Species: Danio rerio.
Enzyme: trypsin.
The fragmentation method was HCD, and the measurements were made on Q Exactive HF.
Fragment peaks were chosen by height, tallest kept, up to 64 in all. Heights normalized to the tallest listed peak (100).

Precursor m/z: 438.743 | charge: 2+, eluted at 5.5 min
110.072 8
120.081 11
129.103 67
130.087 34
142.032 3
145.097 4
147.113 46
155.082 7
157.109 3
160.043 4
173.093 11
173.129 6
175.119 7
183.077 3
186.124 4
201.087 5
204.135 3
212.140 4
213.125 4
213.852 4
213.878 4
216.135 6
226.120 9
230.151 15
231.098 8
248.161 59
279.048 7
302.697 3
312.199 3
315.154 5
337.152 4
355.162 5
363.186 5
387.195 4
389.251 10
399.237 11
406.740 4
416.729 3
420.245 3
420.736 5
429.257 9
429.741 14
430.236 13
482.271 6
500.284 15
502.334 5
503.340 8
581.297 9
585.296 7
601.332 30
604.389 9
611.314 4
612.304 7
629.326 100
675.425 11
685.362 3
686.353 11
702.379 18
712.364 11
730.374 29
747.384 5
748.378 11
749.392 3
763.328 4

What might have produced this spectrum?
RLETETK, strong, 95%

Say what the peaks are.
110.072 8 ?
120.081 11 ?
129.103 67 y1-H2O
130.087 34 y1-NH3
142.032 3 ?
145.097 4 ?
147.113 46 y1
155.082 7 ?
157.109 3 ?
160.043 4 ?
173.093 11 ?
173.129 6 ?
175.119 7 ?
183.077 3 ?
186.124 4 ?
201.087 5 ?
204.135 3 ?
212.140 4 ?
213.125 4 ?
213.852 4 ?
213.878 4 ?
216.135 6 ?
226.120 9 ?
230.151 15 y2-H2O
231.098 8 int(ET)
248.161 59 y2
279.048 7 ?
302.697 3 ?
312.199 3 ?
315.154 5 ?
337.152 4 ?
355.162 5 ?
363.186 5 ?
387.195 4 ?
389.251 10 ?
399.237 11 b3
406.740 4 ?
416.729 3 ?
420.245 3 ?
420.736 5 ?
429.257 9 ?
429.741 14 p-H2O(2+)
430.236 13 ?
482.271 6 b4-H2O
500.284 15 b4
502.334 5 ?
503.340 8 ?
581.297 9 ?
585.296 7 ?
601.332 30 a5
604.389 9 ?
611.314 4 b5-H2O
612.304 7 b5-NH3
629.326 100 b5
675.425 11 ?
685.362 3 ?
686.353 11 ?
702.379 18 a6
712.364 11 b6-H2O
730.374 29 b6
747.384 5 ?
748.378 11 ?
749.392 3 ?
763.328 4 ?

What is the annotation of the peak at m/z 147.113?
The signal at m/z 147.113 corresponds to y1, namely the last residue (K), charge 1+.